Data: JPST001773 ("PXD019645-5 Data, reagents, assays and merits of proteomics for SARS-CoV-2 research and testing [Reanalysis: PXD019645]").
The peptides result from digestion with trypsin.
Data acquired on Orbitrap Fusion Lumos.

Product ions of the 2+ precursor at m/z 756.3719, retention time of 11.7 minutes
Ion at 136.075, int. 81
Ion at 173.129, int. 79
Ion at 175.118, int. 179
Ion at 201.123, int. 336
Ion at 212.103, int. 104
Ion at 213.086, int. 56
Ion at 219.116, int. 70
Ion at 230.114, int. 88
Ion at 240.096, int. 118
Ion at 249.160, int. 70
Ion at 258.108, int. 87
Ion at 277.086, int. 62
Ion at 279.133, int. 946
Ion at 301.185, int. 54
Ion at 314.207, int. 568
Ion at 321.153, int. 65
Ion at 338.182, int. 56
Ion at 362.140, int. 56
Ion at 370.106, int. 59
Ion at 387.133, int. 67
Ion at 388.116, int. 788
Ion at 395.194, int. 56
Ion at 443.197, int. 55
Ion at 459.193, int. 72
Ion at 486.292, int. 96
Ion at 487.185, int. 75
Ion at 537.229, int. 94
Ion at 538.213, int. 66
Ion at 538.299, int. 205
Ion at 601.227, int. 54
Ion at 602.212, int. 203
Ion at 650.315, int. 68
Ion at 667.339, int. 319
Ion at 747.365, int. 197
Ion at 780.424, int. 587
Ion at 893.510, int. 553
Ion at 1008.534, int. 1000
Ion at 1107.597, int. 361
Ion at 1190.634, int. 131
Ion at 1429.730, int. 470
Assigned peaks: {"175.118": "y1", "338.182": "y2", "538.299": "y4", "667.339": "y5", "780.424": "y6", "893.510": "y7", "1008.534": "y8", "1107.597": "y9", "258.108": "b2", "321.153": "y2-17", "650.315": "y5-17", "1190.634": "y10-64", "240.096": "b2-18", "387.133": "b3-18", "388.116": "b3-17", "487.185": "b4-17", "601.227": "b5-18", "602.212": "b5-17", "230.114": "a2", "747.365": "prec-18(2+)", "173.129": "int(TV-28)", "201.123": "int(TV)", "277.086": "int(EM[Oxidation])", "362.140": "int(M[Oxidation]VD)", "136.075": "immonium Y"}
Assignment: QEM[Oxidation]VDIIETVYR (99%)
PTMs: oxidation on M3 | Chemical formula: C65H106N16O23S | Monoisotopic mass: 1510.7337 Da | Matched intensity: 67% | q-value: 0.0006 | Order not shown by the fragments: Q1-E2, T9-V10